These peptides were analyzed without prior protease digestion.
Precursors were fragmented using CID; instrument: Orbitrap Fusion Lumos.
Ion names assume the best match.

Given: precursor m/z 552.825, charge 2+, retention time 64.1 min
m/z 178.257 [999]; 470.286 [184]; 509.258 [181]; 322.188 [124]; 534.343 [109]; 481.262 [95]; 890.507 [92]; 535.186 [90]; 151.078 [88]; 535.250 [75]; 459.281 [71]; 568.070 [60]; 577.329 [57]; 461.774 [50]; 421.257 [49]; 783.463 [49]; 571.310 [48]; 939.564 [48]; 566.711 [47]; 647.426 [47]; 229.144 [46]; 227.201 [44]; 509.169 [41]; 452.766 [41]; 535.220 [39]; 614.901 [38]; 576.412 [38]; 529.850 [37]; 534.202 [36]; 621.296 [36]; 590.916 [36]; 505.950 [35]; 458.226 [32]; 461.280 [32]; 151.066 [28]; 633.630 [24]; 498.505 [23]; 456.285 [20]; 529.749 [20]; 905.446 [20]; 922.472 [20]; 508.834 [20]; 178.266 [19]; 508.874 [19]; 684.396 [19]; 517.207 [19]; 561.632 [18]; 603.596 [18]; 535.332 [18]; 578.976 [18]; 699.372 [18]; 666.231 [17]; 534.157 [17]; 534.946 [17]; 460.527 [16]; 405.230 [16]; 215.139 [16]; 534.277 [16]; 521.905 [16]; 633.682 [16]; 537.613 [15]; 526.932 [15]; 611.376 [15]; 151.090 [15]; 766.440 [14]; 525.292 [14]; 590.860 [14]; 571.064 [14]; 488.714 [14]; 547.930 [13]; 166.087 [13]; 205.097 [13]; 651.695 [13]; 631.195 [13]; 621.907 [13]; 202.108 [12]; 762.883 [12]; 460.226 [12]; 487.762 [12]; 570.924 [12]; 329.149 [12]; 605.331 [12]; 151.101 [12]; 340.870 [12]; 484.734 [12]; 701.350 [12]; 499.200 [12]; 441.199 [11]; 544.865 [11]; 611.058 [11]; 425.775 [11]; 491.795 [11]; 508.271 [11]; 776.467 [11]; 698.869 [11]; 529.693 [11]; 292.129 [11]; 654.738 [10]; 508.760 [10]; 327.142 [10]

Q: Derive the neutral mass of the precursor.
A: Result 1103.635 Da; calc: (m/z − 1.00728) × 2.

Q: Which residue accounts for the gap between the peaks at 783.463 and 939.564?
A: The gap is 156.101, which matches arginine (R), residue mass 156.101.

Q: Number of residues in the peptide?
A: 9 residues in total.

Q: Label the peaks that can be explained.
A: 166.087 = y_1+ +F, 322.188 = y_2+ +R, 421.257 = y_3+ +V, 534.343 = y_4+ +L, 647.426 = y_5+ +I, 776.467 = y_6+ +E, 890.507 = y_7+ +N, 215.139 = b_2+ +IT, 458.226 = b_4+ +NE, 571.310 = b_5+ +I, 684.396 = b_6+ +L, 783.463 = b_7+ +V, 939.564 = b_8+ +R, 470.286 = b_8++, 441.199 = b_4-NH3+, 766.440 = b_7-NH3+, 461.280 = b_8-H2O++, 461.774 = b_8-NH3++

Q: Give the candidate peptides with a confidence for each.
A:
1. ITNEILVRF (prob. 99%)